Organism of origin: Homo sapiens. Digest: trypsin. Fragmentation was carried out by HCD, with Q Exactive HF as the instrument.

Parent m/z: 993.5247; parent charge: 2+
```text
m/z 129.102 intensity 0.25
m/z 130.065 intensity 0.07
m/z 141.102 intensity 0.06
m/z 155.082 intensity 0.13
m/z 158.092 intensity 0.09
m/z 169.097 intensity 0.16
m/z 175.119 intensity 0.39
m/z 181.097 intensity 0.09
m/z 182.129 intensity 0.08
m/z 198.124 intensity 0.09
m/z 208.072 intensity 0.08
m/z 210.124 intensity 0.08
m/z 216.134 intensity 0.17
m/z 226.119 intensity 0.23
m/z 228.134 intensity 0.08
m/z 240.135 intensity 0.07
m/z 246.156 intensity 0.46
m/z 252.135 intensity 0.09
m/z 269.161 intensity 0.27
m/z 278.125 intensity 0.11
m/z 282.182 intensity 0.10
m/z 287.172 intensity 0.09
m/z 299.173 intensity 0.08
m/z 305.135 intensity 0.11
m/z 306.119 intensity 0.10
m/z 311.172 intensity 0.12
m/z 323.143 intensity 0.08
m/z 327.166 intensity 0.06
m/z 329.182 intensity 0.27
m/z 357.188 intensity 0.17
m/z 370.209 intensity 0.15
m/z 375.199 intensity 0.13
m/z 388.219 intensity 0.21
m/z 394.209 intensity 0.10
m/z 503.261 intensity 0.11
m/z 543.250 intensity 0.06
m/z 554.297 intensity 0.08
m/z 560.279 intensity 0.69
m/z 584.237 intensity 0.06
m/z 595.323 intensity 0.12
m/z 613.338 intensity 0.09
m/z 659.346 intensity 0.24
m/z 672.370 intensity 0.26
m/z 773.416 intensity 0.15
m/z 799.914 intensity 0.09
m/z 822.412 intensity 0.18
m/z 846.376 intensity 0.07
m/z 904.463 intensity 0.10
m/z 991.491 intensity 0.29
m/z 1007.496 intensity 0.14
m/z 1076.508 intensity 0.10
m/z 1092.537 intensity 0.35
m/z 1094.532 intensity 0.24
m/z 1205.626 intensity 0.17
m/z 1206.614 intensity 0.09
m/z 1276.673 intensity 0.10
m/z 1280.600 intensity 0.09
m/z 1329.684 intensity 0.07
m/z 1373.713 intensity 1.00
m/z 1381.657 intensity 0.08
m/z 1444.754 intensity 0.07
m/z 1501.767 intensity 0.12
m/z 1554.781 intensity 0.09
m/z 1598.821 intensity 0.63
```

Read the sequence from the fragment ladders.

For the precursor at m/z 993.5247 in charge state 2+, the neutral mass is 1985.035 Da.

Series: y; read from: C-terminus; start: water plus a proton (19.018):
y1 175.119: +156.101 = R
y 672.370: +497.251 = an open gap
y 773.416: +101.046 = T
y 904.463: +131.047 = M
y 991.491: +87.028 = S
y 1092.537: +101.046 = T
y 1205.626: +113.089 = L/I
y 1276.673: +71.047 = A
y 1373.713: +97.040 = P
y 1444.754: +71.041 = A
y 1501.767: +57.013 = G
y 1598.821: +97.054 = P
The last y ion falls 387.22 short of MH+, which corresponds to an open gap

b-ion series, N-terminus onward, starting at 1.007 (a proton):
b2 216.134: +215.127 = possibly K + S
b3 287.172: +71.038 = A
b4 388.219: +101.047 = T
b 613.338: +225.119 = possibly P + Q

These singly charged ions give only part of the sequence: [215.127 Da]ATPGAPALTSMT[497.251 Da]R. Mass does not tell L from I, so L stands for either.

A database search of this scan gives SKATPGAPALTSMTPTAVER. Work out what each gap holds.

- SK: calculated 215.127, observed 215.127
- PTAVE: calculated 497.249, observed 497.251
The whole peptide comes to 1985.025 Da, against 1985.035 measured.

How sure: 98%
Peak assignments: 175.119: y1 | 672.370: y6 | 773.416: y7 | 904.463: y8 | 991.491: y9 | 1092.537: y10 | 1205.626: y11 | 1276.673: y12 | 1373.713: y13 | 1444.754: y14 | 1501.767: y15 | 1598.821: y16 | 799.914: y16^2 | 216.134: b2 | 287.172: b3 | 388.219: b4 | 613.338: b7 | 158.092: y1-NH3 | 198.124: b2-H2O | 269.161: b3-H2O | 370.209: b4-H2O | 595.323: b7-H2O | 141.102: int(AP-CO) | 155.082: int(PG) | 169.097: int(AP) | 226.119: int(PGA) | 240.135: int(APA) | 282.182: int(PAL) | 327.166: int(ATPG) | 394.209: int(PGAPA)